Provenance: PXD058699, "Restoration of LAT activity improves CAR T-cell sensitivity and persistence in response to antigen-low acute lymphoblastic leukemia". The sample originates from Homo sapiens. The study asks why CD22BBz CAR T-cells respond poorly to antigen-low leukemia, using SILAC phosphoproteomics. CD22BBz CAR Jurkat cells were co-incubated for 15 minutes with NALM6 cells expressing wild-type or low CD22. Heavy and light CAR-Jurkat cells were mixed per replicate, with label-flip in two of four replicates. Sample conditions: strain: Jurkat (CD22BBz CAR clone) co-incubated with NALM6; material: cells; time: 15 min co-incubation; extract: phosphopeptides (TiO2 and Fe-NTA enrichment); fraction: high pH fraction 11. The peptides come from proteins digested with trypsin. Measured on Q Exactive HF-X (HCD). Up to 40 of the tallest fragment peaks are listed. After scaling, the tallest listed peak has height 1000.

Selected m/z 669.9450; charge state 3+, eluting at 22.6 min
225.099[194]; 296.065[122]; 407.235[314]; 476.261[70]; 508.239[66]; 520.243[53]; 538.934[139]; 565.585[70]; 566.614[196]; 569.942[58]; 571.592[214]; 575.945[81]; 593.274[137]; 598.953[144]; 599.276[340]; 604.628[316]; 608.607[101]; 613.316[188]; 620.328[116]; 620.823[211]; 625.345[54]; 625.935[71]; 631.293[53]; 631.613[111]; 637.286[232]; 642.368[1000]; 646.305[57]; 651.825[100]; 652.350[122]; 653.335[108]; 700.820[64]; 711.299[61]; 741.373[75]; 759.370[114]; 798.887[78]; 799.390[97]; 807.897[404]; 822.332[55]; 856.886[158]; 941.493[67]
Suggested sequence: NT[Phospho]PSQHSHSIQHS[Phospho]PER[Label:13C(6)]
Estimated confidence: almost certain, 99%
Runners-up: none
Elemental formula: C69[13C]6H118N28O33P2
Monoisotopic mass: 2006.8093 Da
Matched intensity: 37%
Backbone bonds with an ion: 5 of 15
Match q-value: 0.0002
Protein match: Bcl-2-associated transcription factor 1 (BCLAF1, Q9NYF8)
Location: 256-271
Precursor neutral mass: 2006.813 Da
Order not fixed by the main ion series: N1-T2, P3-Q5, H6-H8, S9-Q11, H12-S13, P14-R16
Peak annotations: 296.065 b2 | 407.235 y3 | 476.261 y4-H3PO4 | 520.243 y8^2 | 571.592 y14^3 | 613.316 y5-H3PO4 | 637.286 precursor-H3PO4^3 | 651.825 y11-H3PO4^2 | 700.820 y11^2 | 711.299 y5 | 741.373 y6-H3PO4 | 759.370 y13-H3PO4^2 | 807.897 y14-H3PO4^2 | 822.332 y6-NH3 | 856.886 y14^2 | 941.493 y8-H3PO4